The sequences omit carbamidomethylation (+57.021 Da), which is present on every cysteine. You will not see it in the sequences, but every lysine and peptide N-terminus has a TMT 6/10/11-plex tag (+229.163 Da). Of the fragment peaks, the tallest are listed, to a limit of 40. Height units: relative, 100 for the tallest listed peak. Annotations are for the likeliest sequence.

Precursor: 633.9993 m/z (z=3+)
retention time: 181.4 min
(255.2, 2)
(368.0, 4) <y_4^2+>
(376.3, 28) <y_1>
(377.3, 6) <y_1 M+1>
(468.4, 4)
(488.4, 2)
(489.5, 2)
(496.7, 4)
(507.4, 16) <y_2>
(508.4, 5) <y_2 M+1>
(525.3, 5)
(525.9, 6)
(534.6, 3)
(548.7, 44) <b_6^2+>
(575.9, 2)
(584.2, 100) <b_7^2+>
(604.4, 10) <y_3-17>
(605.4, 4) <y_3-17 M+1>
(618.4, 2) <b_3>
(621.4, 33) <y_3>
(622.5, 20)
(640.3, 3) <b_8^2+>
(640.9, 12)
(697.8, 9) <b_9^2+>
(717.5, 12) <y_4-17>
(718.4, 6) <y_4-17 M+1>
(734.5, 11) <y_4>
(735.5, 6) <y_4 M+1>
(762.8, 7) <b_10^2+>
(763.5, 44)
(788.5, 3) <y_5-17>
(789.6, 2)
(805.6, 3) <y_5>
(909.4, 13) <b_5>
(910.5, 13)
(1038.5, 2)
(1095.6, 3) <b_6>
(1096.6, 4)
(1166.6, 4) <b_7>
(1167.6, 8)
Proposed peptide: WSDYQWAINMK
Match probability: 99%
Next best: n/a
Modified residues: only the fixed ones; Formula: C83[13C]8H132N18[15N]2O22S; Error: +0.3 ppm; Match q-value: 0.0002; Protein match: Mediator of RNA polymerase II transcription subunit 24 (MED24, O75448); Residues: 18-28; Protein's organism: Homo sapiens; Neutral mass: 1898.976 Da; Residues whose order the peaks leave open: W1-D3, Y4-Q5

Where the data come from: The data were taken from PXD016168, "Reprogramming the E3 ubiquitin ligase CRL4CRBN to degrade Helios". The biological material was derived from Homo sapiens. The protease used was trypsin. The instrument was Orbitrap Fusion Lumos, and the fragmentation method was CID. Fragment m/z values are accurate only to about 0.5.